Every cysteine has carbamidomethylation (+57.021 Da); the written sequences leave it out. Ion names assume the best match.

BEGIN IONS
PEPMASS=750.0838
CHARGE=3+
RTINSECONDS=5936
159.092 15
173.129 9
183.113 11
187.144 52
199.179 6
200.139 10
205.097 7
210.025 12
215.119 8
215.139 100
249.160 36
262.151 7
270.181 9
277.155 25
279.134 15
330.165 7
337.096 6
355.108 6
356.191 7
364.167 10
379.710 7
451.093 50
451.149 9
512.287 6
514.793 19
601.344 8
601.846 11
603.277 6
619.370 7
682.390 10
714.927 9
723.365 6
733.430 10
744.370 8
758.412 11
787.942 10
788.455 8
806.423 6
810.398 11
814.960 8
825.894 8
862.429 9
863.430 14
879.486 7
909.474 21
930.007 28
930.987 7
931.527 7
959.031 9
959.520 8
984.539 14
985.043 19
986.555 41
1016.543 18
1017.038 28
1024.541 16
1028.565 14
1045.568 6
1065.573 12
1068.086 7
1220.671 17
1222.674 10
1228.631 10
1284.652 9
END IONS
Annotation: 173.13 [y3²⁺]; 249.16 [a2]; 277.16 [b2]; 514.79 [y10²⁺]; 733.43 [y7]; 758.41 [b13²⁺]; 814.96 [y15²⁺]; 879.49 [y16²⁺]; 930.01 [y17²⁺]; 931.53 [y9]; 986.56 [y18²⁺]; 1068.09 [y19²⁺]; 1220.67 [b10]
Ranking:
  IYLTEFSRPIPPTPSGFVVK: probable, 90%
Mods: none | Share of listed intensity explained: 24% | Bonds covered: 9 of 19 | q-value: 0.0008 | Residues whose order the peaks leave open: F6-I10, P12-T13, P14-F17, V18-K20

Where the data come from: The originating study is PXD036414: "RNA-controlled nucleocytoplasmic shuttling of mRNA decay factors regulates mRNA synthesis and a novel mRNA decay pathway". Sampled organism(s): Saccharomyces cerevisiae. Sample conditions: treatment: anti-FLAG pull-down (bait Xrn1-FLAG); extract: SDS-PAGE in-gel tryptic digest. Enzyme used for proteolysis: trypsin. Which instrument and fragmentation? Q Exactive and HCD.